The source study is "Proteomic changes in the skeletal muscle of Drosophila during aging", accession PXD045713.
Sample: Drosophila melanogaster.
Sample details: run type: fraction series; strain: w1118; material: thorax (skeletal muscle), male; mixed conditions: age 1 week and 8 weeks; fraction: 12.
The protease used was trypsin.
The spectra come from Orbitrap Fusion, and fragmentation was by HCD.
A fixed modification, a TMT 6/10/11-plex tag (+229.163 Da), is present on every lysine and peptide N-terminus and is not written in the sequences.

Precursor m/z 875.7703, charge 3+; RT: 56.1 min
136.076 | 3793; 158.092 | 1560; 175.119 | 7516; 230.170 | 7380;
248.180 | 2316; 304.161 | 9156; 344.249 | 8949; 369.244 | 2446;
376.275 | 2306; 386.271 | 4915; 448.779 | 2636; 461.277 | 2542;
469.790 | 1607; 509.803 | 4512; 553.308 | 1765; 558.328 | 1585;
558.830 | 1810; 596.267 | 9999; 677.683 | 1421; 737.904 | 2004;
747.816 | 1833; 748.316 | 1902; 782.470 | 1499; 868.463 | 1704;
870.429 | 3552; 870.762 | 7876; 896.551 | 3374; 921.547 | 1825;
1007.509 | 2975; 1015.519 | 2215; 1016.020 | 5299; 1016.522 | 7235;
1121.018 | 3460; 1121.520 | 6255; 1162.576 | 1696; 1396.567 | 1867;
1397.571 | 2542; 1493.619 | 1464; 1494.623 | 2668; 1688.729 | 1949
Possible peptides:
1. RPGLERPPPPFYDYDYEER (90%)
PTMs: only the fixed ones | Formula: C118[13C]4H174N29[15N]O35 | Calculated mass: 2624.2862 Da | Error: +1.1 ppm | Bond coverage: 8 of 18 | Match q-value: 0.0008 | Protein: No-mechanoreceptor potential A long isoform (nompA, Q9BMD5) | Protein's organism: Drosophila melanogaster | Precursor neutral mass: 2624.289 Da
Annotated peaks: 596.267 y4; 304.161 y2; 175.119 y1; 230.170 cleaved tag; 1016.522 b15++ iso2; 1016.020 b15++ iso1; 386.271 b1; 509.803 b7-NH3++; 136.076 imm Y; 461.277 b6-NH3++; 1397.571 y10 iso1; 1015.519 b15++; 1396.567 y10; 921.547 b6-NH3; 558.830 b8-NH3++ iso1; 553.308 int PGLER; 469.790 b6++; 558.328 b8-NH3++; 158.092 y1-NH3; 782.470 b5; 1493.619 y11